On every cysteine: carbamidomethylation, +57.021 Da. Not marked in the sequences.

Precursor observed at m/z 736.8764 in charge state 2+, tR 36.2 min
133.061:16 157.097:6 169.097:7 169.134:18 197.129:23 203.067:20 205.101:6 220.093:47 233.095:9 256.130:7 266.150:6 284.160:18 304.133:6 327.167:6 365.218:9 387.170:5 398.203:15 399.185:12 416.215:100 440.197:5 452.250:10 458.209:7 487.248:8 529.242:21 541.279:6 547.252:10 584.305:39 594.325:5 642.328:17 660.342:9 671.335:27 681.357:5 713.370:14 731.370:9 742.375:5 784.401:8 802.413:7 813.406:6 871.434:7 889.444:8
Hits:
1. TMATAALAASPAPVSN (0.99)
Monoisotopic mass: 1471.7341 Da | Precursor error: +2.8 ppm | Explained intensity: 95% | From protein: Voltage-dependent L-type calcium channel subunit beta-1 (CACNB1, Q02641) | Taxon: Homo sapiens | Precursor neutral mass: 1471.738 Da
Assignments:
y1: 133.061
y2: 220.093
y4: 416.215
y5: 487.248
y6: 584.305
y7: 671.335
y8: 742.375
y9: 813.406
b2: 233.095
b3: 304.133
b6: 547.252
b7: 660.342
b8: 731.370
b9: 802.413
b10: 889.444
y2-NH3: 203.067
y4-H2O: 398.203
y4-NH3: 399.185
b4-H2O: 387.170
b5-H2O: 458.209
b6-H2O: 529.242
b7-H2O: 642.328
b8-H2O: 713.370
b9-H2O: 784.401
b10-H2O: 871.434
a2: 205.101
internal-PA: 169.097
internal-PV-CO: 169.134
internal-PV: 197.129
internal-ASP: 256.130
internal-PAP: 266.150
internal-PVS: 284.160
internal-AASP: 327.167
internal-PAPV: 365.218
internal-PAPVS: 452.250

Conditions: The sample analysed here came from Homo sapiens. The spectra were recorded with HCD fragmentation.